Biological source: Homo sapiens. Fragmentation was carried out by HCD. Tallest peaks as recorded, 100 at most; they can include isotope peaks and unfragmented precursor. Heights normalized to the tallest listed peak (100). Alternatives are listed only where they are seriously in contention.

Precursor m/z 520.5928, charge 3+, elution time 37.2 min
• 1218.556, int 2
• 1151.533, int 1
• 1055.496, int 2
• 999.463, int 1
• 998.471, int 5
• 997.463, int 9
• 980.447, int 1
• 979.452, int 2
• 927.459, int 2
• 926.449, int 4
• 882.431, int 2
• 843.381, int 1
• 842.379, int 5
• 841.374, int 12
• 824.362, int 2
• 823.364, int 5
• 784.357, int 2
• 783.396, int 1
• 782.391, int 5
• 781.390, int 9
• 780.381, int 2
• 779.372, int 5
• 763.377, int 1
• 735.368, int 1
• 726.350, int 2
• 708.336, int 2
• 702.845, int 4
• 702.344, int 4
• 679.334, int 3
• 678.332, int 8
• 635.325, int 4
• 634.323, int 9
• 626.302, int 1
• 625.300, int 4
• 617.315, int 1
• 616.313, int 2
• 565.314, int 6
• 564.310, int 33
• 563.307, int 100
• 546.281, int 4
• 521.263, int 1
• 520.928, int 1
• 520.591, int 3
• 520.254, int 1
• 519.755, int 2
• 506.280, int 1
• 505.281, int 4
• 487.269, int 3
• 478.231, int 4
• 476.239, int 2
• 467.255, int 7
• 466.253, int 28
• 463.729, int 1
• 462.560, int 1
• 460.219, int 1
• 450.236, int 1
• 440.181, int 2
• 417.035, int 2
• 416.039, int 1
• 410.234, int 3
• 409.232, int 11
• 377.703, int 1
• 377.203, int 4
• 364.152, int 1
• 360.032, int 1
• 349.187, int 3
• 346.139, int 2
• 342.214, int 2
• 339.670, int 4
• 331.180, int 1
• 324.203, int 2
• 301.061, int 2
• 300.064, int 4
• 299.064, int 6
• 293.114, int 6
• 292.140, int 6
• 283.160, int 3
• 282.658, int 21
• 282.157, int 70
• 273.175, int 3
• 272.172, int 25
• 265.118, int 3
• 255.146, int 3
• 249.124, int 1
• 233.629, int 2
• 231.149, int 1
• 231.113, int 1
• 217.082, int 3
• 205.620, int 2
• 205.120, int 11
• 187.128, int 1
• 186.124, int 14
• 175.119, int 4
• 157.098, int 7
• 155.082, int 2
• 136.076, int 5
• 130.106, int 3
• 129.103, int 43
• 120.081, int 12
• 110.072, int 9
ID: GVGKYEFTDPGHPR
P(correct): 0.99
Theoretical neutral mass: 1558.7528 Da | Mass error: +2.4 ppm | Matched intensity: 89% | Protein: Kelch-like protein 29 (KLHL29, Q96CT2) | Protein positions: 300-313 | Organism: Homo sapiens | Observed mass: 1558.757 Da
Peak identities: 110.07 imm. H | 120.08 imm. F | 129.10 a2 | 130.11 a2 13C | 136.08 imm. Y | 155.08 int PG | 157.10 b2 | 175.12 y1 | 186.12 a3 | 187.13 a3 13C | 205.12 y3(2+) | 205.62 y3(2+) 13C | 217.08 int TD | 231.11 int FT-18 | 233.63 y4(2+) | 249.12 int FT | 255.15 y2-17 | 265.12 int YE-28 | 272.17 y2 | 273.18 y2 13C | 282.16 y5(2+) | 282.66 y5(2+) 13C | 283.16 y5(2+) 13C2 | 292.14 int PGH | 293.11 int YE | 324.20 b4-18 | 339.67 y6(2+) | 342.21 b4 | 346.14 int FTD-18 | 349.19 int GKY | 364.15 int FTD | 409.23 y3 | 410.23 y3 13C | 440.18 int YEF | 463.73 y8(2+) | 466.25 y4 | 467.26 y4 13C | 478.23 int GKYE | 487.27 b5-18 | 505.28 b5 | 506.28 b5 13C | 520.59 precursor(3+) | 520.93 precursor(3+) 13C | 521.26 precursor(3+) 13C2 | 546.28 y5-17 | 563.31 y5 | 564.31 y5 13C | 565.31 y5 13C2 | 616.31 b6-18 | 617.32 b6-18 13C | 634.32 b6 | 635.33 b6 13C | 678.33 y6 | 679.33 y6 13C | 702.34 y12(2+) | 702.85 y12(2+) 13C | 763.38 b7-18 | 780.38 precursor(2+) | 781.39 b7 | 782.39 b7 13C | 783.40 b7 13C2 | 882.43 b8 | 926.45 y8 | 927.46 y8 13C | 979.45 b9-18 | 980.45 b9-18 13C | 997.46 b9 | 998.47 b9 13C | 1055.50 y9 | 1151.53 b11 | 1218.56 y10